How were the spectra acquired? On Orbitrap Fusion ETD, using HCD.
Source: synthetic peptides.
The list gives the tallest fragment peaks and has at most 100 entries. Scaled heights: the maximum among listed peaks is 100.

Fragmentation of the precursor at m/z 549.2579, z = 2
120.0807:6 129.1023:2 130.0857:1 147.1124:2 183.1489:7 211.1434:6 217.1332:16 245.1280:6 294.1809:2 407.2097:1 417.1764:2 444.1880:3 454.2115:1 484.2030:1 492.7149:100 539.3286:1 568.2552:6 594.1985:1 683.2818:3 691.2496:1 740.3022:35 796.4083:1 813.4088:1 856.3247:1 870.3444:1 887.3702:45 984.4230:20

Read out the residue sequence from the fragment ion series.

In neutral form, the 2+ precursor at m/z 549.2579 has a mass of 1096.501 Da.

Stepping through the y ions from the C-terminus, beginning from water plus a proton (19.018):
y1 147.1124: +128.0946 = K
y2 294.1809: +147.0685 = F
y3 454.2115: +160.0306 = C(+57.02)
y4 568.2552: +114.0437 = N
y5 683.2818: +115.0266 = D
y6 740.3022: +57.0204 = G
y7 887.3702: +147.0680 = F
y8 984.4230: +97.0528 = P
Subtracting the last y ion from MH+: 113.09 = L/I

IPFGDNC(cam)FK matches; calculated mass 1096.501 Da. The masses do not tell L from I, so that choice is not read from the ladders.

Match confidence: 99%
Ion assignments:
- imm(F), 120.0807
- y1-H2O, 129.1023
- y1-NH3, 130.0857
- y1, 147.1124
- a2, 183.1489
- b2, 211.1434
- int PF-CO, 217.1332
- int PF, 245.1280
- y2, 294.1809
- int PFGD, 417.1764
- y7 2+, 444.1880
- y3, 454.2115
- y8-NH3 2+, 484.2030
- y8 2+, 492.7149
- y4, 568.2552
- y5, 683.2818
- int PFGDNC(cam), 691.2496
- y6, 740.3022
- y7-NH3, 870.3444
- y7, 887.3702
- y8, 984.4230